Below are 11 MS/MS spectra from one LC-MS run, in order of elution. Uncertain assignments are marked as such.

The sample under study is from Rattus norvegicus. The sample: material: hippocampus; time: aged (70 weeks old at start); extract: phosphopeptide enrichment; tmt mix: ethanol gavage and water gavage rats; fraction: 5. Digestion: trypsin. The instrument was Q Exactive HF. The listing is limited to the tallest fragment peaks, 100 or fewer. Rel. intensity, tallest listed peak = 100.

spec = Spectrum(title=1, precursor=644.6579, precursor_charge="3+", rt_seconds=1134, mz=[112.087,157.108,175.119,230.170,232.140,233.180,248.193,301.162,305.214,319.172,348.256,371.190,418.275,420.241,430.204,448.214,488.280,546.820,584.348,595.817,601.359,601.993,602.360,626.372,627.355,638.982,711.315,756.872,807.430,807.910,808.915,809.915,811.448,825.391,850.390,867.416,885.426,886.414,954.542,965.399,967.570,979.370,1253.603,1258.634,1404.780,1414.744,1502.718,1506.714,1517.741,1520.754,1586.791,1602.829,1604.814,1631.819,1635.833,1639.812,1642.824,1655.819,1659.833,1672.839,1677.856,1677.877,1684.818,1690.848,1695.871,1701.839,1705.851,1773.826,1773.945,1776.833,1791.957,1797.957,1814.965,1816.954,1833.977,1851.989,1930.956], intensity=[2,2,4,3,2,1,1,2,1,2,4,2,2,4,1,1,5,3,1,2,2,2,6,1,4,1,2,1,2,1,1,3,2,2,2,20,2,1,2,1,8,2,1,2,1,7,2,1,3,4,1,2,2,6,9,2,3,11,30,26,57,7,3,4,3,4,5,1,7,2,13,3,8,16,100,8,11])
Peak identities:
ion	m/z
y1 +R	175.119
y2 +G	232.140
y3 +S	319.172
y4 +E	448.214
y6++ +HR	371.190
y8 +GS[+79.9663]	965.399
y10++ +K[+304.2071]D	756.872
b1 +[+304.2071]-D	420.241
b3 +K[+304.2071]D	967.570
y1-H2O	157.108
y3-H2O	301.162
y4-H2O	430.204
y8-H3PO4	867.416
y10-H3PO4	1414.744
prec-NH3+++	638.982
imm R-NH3	112.087
tag ion	305.214
Plausible peptides:
#1 [+304.2071]-DK[+304.2071]DGS[+79.9663]HRESGR 85%
Theoretical neutral mass: 1930.9507 Da
Explained intensity: 13%
Taxon: Rattus norvegicus
Precursor neutral mass: 1930.952 Da

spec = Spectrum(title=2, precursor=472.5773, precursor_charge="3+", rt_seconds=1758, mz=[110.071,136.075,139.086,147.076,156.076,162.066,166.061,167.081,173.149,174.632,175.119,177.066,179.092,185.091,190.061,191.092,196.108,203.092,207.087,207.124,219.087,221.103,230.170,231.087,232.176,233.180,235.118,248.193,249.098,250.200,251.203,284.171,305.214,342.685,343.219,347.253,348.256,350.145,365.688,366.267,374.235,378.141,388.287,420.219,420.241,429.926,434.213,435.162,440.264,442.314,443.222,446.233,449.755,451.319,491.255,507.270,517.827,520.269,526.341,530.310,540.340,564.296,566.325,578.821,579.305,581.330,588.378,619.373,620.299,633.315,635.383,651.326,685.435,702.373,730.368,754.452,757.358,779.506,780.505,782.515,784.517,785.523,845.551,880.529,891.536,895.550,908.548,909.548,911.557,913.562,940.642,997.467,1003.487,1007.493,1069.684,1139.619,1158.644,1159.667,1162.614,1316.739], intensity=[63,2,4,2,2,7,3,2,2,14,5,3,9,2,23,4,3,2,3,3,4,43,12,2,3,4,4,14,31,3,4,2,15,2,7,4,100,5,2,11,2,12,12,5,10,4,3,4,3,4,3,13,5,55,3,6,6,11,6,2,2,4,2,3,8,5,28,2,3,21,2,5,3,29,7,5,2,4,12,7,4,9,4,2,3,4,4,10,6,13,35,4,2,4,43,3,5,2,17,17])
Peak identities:
ion	m/z
y1 +K[+304.2071]	451.319
y2 +H	588.378
y3 +P	685.435
y3++	343.219
b1 +[+304.2071]-D	420.241
b2 +S	507.270
b3 +G	564.296
y4-H3PO4	754.452
y6-H3PO4++	449.755
b4-H3PO4	633.315
b5-H3PO4	730.368
b6-H3PO4++	434.213
imm H	110.071
tag ion	305.214
Plausible peptides:
#1 [+304.2071]-DSGS[+79.9663]PHK[+304.2071] 99%
Theoretical neutral mass: 1414.7103 Da
Explained intensity: 25%
Precursor neutral mass: 1414.710 Da

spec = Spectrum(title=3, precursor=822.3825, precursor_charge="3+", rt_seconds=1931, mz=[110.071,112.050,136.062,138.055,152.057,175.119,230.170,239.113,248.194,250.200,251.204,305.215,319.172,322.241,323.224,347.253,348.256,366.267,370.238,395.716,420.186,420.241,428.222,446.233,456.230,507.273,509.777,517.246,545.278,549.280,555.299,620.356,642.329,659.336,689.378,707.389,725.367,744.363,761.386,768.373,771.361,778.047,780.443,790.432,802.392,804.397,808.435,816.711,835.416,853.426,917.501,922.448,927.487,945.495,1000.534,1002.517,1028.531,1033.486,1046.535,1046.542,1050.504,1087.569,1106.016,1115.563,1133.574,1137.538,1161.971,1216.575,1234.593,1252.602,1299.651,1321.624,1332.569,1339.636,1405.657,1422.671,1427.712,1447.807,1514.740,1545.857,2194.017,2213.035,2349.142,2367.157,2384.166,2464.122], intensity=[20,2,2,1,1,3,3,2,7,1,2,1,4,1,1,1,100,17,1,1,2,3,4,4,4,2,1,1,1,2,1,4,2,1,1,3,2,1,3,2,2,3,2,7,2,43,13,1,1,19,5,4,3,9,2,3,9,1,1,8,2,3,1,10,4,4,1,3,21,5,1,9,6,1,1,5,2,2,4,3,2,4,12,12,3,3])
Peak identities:
ion	m/z
y1 +R	175.119
y3 +GS	319.172
y4 +H	456.230
y5 +V	555.299
y6 +S	642.329
y8 +PN	853.426
y12	1332.569
b1 +[+304.2071]-D	420.241
b2 +S	507.273
b3 +L	620.356
b4 +S	707.389
b5 +T	808.435
b6 +H	945.495
b7 +T	1046.542
b8 +S	1133.574
b10++ +PS	659.336
y8-H2O	835.416
y9-H3PO4	922.448
y10-H3PO4	1050.504
y11-H3PO4	1137.538
y12-H3PO4	1234.593
y13-H3PO4	1321.624
y14-H3PO4	1422.671
b4-H2O	689.378
b5-H2O	790.432
b6-H2O	927.487
b7-H2O	1028.531
b8-H2O	1115.563
b10-H2O	1299.651
b11-H2O	1427.712
b12-H3PO4	1514.740
a5	780.443
a6	917.501
prec-NH3+++	816.711
imm H	110.071
tag ion	305.215
Plausible peptides:
#1 [+304.2071]-DSLSTHTSPSQS[+79.9663]PNSVHGSR 99%
Theoretical neutral mass: 2464.1304 Da
Explained intensity: 41%
Taxon: Rattus norvegicus
Precursor neutral mass: 2464.126 Da

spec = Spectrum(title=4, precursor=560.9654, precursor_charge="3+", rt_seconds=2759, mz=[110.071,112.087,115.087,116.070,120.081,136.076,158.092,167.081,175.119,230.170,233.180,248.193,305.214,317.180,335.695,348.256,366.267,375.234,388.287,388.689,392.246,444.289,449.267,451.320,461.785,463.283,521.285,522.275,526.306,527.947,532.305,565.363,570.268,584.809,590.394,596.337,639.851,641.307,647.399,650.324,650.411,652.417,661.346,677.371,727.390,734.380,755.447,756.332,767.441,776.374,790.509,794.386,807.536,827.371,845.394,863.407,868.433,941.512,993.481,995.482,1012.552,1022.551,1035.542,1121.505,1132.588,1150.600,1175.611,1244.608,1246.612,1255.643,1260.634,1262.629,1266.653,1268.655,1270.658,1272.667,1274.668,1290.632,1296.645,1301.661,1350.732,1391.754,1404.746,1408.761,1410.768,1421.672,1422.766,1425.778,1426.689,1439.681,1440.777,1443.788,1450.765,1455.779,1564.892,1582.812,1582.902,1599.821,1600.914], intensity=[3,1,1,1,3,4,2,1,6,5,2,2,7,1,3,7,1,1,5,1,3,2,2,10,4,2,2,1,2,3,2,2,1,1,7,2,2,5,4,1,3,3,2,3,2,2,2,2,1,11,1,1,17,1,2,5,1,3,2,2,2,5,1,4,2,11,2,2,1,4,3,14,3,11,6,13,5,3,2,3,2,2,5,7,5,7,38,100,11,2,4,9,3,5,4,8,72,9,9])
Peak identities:
ion	m/z
y1 +K[+304.2071]	451.320
y4 +SIR	807.536
y5++ +D	461.785
y6++ +E	526.306
b1 +[+304.2071]-S	392.246
b2 +A	463.283
y2-NH3	590.394
y4-NH3	790.509
y8-H3PO4++	596.337
b3-H3PO4	532.305
b4-H3PO4	661.346
b5-H3PO4	776.374
b6-H3PO4	863.407
b8-H3PO4	1132.588
imm R-NH3	112.087
tag ion	305.214
Plausible peptides:
#1 [+304.2071]-SAS[+79.9663]EDSIRK[+304.2071] 90%
Theoretical neutral mass: 1679.8741 Da
Explained intensity: 13%
Precursor neutral mass: 1679.874 Da

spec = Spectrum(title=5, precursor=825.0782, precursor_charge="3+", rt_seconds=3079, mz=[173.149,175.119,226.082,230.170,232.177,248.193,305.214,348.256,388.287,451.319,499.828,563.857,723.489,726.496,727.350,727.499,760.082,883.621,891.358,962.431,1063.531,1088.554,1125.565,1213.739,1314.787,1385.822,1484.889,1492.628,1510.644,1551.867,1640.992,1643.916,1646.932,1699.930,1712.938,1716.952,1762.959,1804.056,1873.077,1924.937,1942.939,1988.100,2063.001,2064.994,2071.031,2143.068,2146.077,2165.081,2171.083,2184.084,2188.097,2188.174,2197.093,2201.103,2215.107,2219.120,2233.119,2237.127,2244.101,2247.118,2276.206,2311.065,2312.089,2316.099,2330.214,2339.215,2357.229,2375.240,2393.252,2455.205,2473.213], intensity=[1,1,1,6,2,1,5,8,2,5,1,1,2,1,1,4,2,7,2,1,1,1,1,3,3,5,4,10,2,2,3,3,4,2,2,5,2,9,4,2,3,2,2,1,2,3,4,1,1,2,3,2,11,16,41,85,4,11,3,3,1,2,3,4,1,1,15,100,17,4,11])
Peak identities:
ion	m/z
y1 +K[+304.2071]	451.319
y2 +K[+304.2071]	883.621
y3++ +D	499.828
y4++ +Q	563.857
y5 +S	1213.739
y6 +T	1314.787
y7 +A	1385.822
y8 +V	1484.889
y9 +R	1640.992
y10 +Y	1804.056
y11-H3PO4	1873.077
y12-H3PO4	1988.100
y16-H3PO4	2276.206
b3-H2O	226.082
b9-H3PO4	891.358
b15-H3PO4	1492.628
b16-H3PO4	1924.937
prec	2473.213
tag ion	305.214
Plausible peptides:
#1 [+42.0106]-GSGGSDS[+79.9663]YRVATSQDK[+304.2071]K[+304.2071] 35%
#2 [+42.0106]-GS[+79.9663]GGSDSYRVATSQDK[+304.2071]K[+304.2071] 30%
#3 [+42.0106]-GSGGS[+79.9663]DSYRVATSQDK[+304.2071]K[+304.2071] 25%
Taxon: Rattus norvegicus
Precursor neutral mass: 2472.213 Da

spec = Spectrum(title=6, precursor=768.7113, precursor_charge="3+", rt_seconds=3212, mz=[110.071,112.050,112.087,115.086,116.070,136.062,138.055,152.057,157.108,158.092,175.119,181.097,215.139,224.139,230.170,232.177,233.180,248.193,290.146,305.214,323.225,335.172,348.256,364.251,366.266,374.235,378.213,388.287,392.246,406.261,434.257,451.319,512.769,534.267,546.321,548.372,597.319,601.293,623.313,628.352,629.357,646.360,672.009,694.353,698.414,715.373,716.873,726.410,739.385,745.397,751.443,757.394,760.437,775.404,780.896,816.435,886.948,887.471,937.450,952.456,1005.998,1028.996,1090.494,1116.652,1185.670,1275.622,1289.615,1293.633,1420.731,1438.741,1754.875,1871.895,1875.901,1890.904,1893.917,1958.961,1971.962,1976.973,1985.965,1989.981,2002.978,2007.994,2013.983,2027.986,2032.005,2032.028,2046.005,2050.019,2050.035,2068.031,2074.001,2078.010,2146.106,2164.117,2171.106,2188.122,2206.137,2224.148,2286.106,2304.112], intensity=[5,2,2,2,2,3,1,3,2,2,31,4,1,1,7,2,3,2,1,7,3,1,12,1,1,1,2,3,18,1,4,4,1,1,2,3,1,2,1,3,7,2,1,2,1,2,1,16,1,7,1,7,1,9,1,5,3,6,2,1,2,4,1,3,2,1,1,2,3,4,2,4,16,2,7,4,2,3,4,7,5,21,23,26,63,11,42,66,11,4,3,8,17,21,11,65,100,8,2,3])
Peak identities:
ion	m/z
y1 +R	175.119
y2 +D	290.146
y5 +SRL	646.360
y6 +E	775.404
b1 +[+304.2071]-E	434.257
b2 +Y	597.319
b4 +SK[+304.2071]	1116.652
y1-H2O	157.108
y1-NH3	158.092
y5-H2O	628.352
y6-H2O	757.394
y9-H3PO4	1090.494
y12-H3PO4++	886.948
b5-H3PO4	1185.670
b8-H3PO4++	780.896
b12-H3PO4	2032.028
a1	406.261
prec	2304.112
imm R-NH3	112.087
tag ion	305.214
Plausible peptides:
#1 [+304.2071]-EYSK[+304.2071]S[+79.9663]MDESRLDR 85%
Theoretical neutral mass: 2303.1114 Da
Explained intensity: 12%
Taxon: Rattus norvegicus
Precursor neutral mass: 2303.112 Da

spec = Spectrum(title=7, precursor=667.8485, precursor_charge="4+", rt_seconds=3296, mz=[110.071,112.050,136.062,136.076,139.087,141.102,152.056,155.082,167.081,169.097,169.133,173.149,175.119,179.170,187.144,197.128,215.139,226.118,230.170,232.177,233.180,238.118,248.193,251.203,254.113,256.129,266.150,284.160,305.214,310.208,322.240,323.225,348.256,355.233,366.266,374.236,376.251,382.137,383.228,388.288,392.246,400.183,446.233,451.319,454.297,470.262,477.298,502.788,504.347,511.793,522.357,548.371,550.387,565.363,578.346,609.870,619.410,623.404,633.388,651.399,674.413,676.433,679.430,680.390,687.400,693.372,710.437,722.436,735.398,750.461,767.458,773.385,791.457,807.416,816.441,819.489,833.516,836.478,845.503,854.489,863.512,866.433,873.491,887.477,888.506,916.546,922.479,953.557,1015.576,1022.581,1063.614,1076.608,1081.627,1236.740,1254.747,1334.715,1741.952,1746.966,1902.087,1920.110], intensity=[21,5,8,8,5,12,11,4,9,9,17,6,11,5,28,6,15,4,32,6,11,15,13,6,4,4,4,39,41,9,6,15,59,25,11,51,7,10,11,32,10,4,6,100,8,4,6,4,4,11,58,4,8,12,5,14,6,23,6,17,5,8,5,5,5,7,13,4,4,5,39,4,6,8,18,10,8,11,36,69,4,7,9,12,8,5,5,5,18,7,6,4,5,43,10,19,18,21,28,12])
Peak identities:
ion	m/z
y1 +K[+304.2071]	451.319
y2 +A	522.357
y3 +P	619.410
y3++	310.208
y4 +G	676.433
y5 +D	791.457
b1 +[+304.2071]-A	376.251
b2 +T	477.298
b3 +T	578.346
b4 +D	693.372
b5 +N	807.416
y2-H2O	504.347
y12-H2O++	922.479
b11-NH3++	866.433
a1	348.256
internal GPA	226.118
internal K[+304.2071]AE	633.388
tag ion	305.214
Plausible peptides:
#1 [+304.2071]-ATTDNS[+79.9663]PSSK[+304.2071]AEDGPAK[+304.2071] 90%
#2 [+304.2071]-ATTDNSPS[+79.9663]SK[+304.2071]AEDGPAK[+304.2071] 5%
Theoretical neutral mass: 2667.3574 Da
Explained intensity: 24%
Taxon: Rattus norvegicus
Precursor neutral mass: 2667.365 Da

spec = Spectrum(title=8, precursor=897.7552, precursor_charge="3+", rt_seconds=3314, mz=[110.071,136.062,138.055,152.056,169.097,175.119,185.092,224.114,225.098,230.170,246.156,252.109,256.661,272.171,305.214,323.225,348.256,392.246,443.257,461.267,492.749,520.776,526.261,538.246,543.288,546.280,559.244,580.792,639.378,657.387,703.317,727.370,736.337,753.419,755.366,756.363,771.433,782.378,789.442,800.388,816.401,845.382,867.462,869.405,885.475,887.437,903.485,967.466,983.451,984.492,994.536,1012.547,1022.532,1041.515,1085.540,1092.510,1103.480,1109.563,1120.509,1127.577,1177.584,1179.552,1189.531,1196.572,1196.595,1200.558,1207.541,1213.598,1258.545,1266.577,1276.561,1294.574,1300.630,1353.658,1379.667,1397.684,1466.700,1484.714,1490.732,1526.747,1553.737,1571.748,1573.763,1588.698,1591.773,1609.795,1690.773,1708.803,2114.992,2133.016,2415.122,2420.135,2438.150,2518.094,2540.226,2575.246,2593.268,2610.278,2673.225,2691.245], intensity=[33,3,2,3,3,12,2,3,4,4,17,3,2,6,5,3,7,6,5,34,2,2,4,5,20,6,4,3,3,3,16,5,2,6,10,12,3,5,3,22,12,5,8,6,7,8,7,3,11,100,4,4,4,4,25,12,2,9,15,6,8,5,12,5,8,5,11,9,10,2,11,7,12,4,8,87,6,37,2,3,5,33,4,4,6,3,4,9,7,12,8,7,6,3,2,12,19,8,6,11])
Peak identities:
ion	m/z
y1 +R	175.119
y2 +A	246.156
y5 +PAE	543.288
y6 +C[+57.0215]	703.317
y7 +L	816.401
y8 +A	887.437
y9 +P	984.492
y9++	492.749
y10 +T	1085.540
y11 +Q	1213.598
y12 +S	1300.630
y13 +P	1397.684
y14 +S	1484.714
y15 +S	1571.748
y16 +H	1708.803
y20	2133.016
b1 +[+304.2071]-S	392.246
b2 +S[+79.9663]	559.244
b4 +PV	755.366
b5 +N	869.405
b6 +N	983.451
b7 +H	1120.509
b8 +S	1207.541
b9 +S	1294.574
y5-NH3	526.261
y9-NH3	967.466
y11-NH3	1196.572
y13-H2O	1379.667
y14-H2O	1466.700
y15-H2O	1553.737
y20-H2O	2114.992
b2-H3PO4	461.267
b4-H3PO4	657.387
b5-H3PO4	771.433
b6-H3PO4	885.475
b7-H3PO4	1022.532
b7-NH3	1103.480
b8-H3PO4	1109.563
b8-H2O	1189.531
b9-H3PO4	1196.595
b9-H2O	1276.561
b12-H2O	1588.698
b13-H3PO4	1609.795
b13-H2O++	845.382
a4	727.370
a7	1092.510
a8	1179.552
a9	1266.577
prec	2691.245
internal PA	169.097
internal SP	185.092
internal NH-CO	224.114
internal HS	225.098
internal NH	252.109
imm H	110.071
tag ion	305.214
Plausible peptides:
#1 [+304.2071]-SS[+79.9663]PVNNHSSPSQTPALC[+57.0215]PAEAR 99%
Theoretical neutral mass: 2690.2444 Da
Explained intensity: 74%
Taxon: Rattus norvegicus
Precursor neutral mass: 2690.244 Da

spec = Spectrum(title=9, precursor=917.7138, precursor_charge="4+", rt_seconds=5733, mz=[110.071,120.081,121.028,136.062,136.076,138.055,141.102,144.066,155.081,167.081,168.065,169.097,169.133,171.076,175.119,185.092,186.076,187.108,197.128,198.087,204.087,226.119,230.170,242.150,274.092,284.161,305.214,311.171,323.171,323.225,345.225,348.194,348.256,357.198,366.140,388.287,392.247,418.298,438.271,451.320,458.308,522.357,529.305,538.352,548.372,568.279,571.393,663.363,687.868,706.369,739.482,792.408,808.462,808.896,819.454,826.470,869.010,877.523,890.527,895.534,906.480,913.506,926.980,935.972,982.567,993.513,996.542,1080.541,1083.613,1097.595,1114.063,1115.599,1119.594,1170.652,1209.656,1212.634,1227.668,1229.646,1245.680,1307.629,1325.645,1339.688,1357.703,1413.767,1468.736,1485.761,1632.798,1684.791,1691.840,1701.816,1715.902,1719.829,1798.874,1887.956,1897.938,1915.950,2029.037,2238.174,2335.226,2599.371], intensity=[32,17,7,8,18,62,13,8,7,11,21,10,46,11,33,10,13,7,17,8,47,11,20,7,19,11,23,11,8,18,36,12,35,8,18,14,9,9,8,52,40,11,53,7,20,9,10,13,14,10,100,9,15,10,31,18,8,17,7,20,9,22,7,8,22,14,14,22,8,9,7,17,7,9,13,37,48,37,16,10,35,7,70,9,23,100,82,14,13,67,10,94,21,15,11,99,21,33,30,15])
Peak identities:
ion	m/z
y1 +R	175.119
y3 +GI	345.225
y4 +L	458.308
y5 +L	571.393
y7 +PA	739.482
y8 +S[+79.9663]	906.480
y9 +S	993.513
y10 +S	1080.541
y13 +GST	1325.645
b1 +[+304.2071]-S	392.247
b2 +H	529.305
b4++ +PS	357.198
b5 +L	826.470
b6 +S	913.506
b8 +TT	1115.599
b9 +N	1229.646
b10 +Q	1357.703
b11 +Q	1485.761
b12 +M[+15.9949]	1632.798
b13 +S	1719.829
b15 +PV	1915.950
b16 +I	2029.037
y9-H3PO4	895.534
y10-H3PO4	982.567
y11-H3PO4	1083.613
y12-H3PO4	1170.652
y13-H3PO4	1227.668
y13-H2O	1307.629
y15-H3PO4	1413.767
b4-H2O++	348.194
b5-H2O	808.462
b7-H2O	996.542
b8-H2O	1097.595
b10-H2O	1339.688
b11-NH3	1468.736
b13-H2O	1701.816
b14-H2O	1798.874
b15-H2O	1897.938
a13	1691.840
a15	1887.956
internal PA-CO	141.102
internal PS-H2O	167.081
internal PA	169.097
internal PV-CO	169.133
internal PS	185.092
internal SV	187.108
internal PV	197.128
internal IQ	242.150
internal SPV	284.161
internal PVIQ	438.271
imm H	110.071
tag ion	305.214
Plausible peptides:
#1 [+304.2071]-SHPSLSTTNQQM[+15.9949]SPVIQSVGSTSSS[+79.9663]PALLGIR 95%
Theoretical neutral mass: 3666.8249 Da
Explained intensity: 64%
Precursor neutral mass: 3666.826 Da

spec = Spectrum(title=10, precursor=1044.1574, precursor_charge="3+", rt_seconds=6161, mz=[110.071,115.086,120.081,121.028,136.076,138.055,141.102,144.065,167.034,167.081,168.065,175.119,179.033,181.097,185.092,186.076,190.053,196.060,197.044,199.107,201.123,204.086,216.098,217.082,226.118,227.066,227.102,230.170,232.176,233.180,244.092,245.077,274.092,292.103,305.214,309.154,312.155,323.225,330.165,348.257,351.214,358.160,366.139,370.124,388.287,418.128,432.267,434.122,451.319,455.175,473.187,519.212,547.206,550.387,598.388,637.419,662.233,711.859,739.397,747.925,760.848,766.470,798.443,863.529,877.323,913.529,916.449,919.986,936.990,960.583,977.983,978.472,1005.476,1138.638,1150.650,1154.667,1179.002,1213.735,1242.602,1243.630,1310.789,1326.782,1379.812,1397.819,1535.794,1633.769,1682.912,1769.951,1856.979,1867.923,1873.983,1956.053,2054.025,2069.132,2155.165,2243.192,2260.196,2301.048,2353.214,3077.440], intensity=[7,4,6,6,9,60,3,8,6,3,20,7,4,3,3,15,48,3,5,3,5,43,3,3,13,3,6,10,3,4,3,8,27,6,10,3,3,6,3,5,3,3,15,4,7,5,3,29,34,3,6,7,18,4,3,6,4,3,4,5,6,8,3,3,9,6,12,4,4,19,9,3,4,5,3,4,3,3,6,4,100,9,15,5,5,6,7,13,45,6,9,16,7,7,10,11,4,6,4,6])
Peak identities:
ion	m/z
y1 +K[+304.2071]	451.319
y2 +F	598.388
y4 +PA	766.470
y5 +P	863.529
y5++	432.267
y6 +P	960.583
y8 +PR	1213.735
y9 +P	1310.789
y10++ +S[+79.9663]	739.397
y14	1867.923
y15++ +S	977.983
y16 +V	2054.025
b1 +[+42.0106]-M[+15.9949]	190.053
b3 +ED	434.122
b4 +I	547.206
b5 +D	662.233
b7 +QS	877.323
y10-H3PO4	1379.812
y11-H3PO4++	747.925
y12-H3PO4++	798.443
y13-H3PO4	1682.912
y14-H3PO4	1769.951
y15-H3PO4	1856.979
y16-H3PO4	1956.053
y17-H3PO4	2069.132
y19-H3PO4	2243.192
b3-CH4SO	370.124
a4	519.212
internal SL	201.123
internal QS	216.098
internal TD	217.082
internal ED-H2O	227.066
internal DQ	244.092
internal ED	245.077
internal PPR	351.214
internal EDI	358.160
internal EDID	473.187
imm F	120.081
tag ion	305.214
Plausible peptides:
#1 [+42.0106]-M[+15.9949]EDIDQSSLVSSSTDS[+79.9663]PPRPPPAFK[+304.2071] 99%
Theoretical neutral mass: 3129.4538 Da
Explained intensity: 51%
Taxon: Rattus norvegicus
Precursor neutral mass: 3129.450 Da

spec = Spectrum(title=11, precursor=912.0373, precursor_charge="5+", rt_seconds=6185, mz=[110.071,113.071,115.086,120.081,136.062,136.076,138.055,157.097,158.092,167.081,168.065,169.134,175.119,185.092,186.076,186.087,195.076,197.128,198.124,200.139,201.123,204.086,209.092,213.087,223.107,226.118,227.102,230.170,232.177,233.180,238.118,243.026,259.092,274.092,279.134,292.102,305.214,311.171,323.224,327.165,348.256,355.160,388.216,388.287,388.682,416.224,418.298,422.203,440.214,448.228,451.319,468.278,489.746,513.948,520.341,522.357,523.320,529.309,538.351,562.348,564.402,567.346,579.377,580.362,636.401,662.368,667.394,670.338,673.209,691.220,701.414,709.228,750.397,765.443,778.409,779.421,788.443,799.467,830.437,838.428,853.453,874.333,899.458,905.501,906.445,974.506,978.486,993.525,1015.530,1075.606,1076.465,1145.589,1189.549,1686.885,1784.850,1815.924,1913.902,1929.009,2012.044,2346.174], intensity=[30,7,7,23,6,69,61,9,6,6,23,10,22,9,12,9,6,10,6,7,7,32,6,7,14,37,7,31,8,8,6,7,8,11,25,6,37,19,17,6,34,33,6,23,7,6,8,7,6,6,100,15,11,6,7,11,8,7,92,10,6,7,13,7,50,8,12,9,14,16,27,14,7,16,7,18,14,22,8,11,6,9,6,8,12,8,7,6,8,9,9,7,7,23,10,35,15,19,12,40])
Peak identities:
ion	m/z
y1 +K[+304.2071]	451.319
y2 +S	538.351
y3 +Y	701.414
y4 +S	788.443
b1 +[+304.2071]-Y	468.278
b2 +V	567.346
b10	1784.850
b11 +E	1913.902
y2-H2O	520.341
b5-H3PO4	838.428
b7-H2O	1076.465
b9-H3PO4++	779.421
b10-H3PO4	1686.885
b11-H3PO4	1815.924
b12-H3PO4	1929.009
b13-H3PO4++	1015.530
b16-H3PO4	2346.174
internal PVN	311.171
internal PQE	355.160
internal EPVN	440.214
imm Y	136.076
tag ion	305.214
Plausible peptides:
#1 [+304.2071]-YVS[+79.9663]SDGTEK[+304.2071]EEITMQGMPQEPVNIEDGDSYSK[+304.2071] 50%
#2 [+304.2071]-YVSS[+79.9663]DGTEK[+304.2071]EEITMQGMPQEPVNIEDGDSYSK[+304.2071] 40%
Precursor neutral mass: 4555.150 Da